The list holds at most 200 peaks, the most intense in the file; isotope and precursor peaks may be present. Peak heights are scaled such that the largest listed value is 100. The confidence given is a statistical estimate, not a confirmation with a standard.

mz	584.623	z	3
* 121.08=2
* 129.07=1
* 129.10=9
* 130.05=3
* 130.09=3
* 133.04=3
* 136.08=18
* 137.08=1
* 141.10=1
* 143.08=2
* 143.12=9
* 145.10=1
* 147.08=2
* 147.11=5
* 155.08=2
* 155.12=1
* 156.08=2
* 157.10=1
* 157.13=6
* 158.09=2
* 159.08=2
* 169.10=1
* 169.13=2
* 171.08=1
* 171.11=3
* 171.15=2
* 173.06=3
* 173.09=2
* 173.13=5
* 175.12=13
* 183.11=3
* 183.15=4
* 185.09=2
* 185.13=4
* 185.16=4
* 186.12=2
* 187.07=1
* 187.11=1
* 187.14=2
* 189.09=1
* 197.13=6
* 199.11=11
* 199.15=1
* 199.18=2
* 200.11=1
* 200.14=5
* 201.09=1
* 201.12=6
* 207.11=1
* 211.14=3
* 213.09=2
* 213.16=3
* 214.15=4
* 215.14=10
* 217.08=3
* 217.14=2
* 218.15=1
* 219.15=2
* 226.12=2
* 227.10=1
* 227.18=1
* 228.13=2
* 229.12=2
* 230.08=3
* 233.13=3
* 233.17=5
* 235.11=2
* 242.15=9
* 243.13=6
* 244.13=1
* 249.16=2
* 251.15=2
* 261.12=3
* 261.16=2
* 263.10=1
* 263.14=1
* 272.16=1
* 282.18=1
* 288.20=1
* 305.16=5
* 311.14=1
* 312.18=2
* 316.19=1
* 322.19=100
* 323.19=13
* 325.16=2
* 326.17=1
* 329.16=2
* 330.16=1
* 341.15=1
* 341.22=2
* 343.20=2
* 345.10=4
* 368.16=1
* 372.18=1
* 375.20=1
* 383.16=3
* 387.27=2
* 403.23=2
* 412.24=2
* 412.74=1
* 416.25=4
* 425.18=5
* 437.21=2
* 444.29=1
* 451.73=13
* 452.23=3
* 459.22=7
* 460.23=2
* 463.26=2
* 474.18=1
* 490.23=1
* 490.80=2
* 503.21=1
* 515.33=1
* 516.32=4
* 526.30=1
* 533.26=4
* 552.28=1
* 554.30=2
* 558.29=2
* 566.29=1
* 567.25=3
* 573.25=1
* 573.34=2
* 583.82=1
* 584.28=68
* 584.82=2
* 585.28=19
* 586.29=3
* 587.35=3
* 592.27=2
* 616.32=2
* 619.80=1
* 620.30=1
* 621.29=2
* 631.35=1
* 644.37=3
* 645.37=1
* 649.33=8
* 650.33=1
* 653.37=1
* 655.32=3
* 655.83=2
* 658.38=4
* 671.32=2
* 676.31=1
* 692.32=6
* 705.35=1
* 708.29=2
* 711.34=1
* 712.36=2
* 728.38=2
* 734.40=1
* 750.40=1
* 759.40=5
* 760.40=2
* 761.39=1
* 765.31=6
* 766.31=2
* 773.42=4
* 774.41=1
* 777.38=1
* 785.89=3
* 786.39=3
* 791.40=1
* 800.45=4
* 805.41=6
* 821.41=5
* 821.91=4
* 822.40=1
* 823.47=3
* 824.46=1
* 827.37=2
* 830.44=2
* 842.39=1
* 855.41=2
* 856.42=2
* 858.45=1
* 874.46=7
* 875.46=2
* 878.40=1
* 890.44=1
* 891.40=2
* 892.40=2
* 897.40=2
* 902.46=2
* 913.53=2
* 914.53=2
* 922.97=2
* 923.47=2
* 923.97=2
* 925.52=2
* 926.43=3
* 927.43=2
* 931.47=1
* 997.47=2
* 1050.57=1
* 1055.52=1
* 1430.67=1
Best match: (cam)-THEPQDITDAAELVR (prob. 30%); or TH(cam)EPQDITDAAELVR (prob. 5%)
The site of the modification is ambiguous.
Explained peaks (best match): y1-NH3 at 158.09, b1 at 159.08, y1 at 175.12, b6^2 at 383.16, y3 at 387.27, b3 at 425.18, b8^2 at 490.23, y4 at 516.32, y5 at 587.35, y6 at 658.38, b6 at 765.31, b6+i at 766.31, y7 at 773.42, y8 at 874.46, y8+i at 875.46, b7 at 878.40

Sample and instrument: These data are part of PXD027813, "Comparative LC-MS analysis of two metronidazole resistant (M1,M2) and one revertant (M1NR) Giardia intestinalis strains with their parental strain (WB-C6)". Organism(s): Giardia lamblia ATCC 50803. Sample details: material: trophozoite cells; medium: TYI-S-33; strain: WB-C6; genotype: parental, metronidazole sensitive. The digestion used trypsin. How were the spectra acquired? On Q Exactive Plus, using HCD.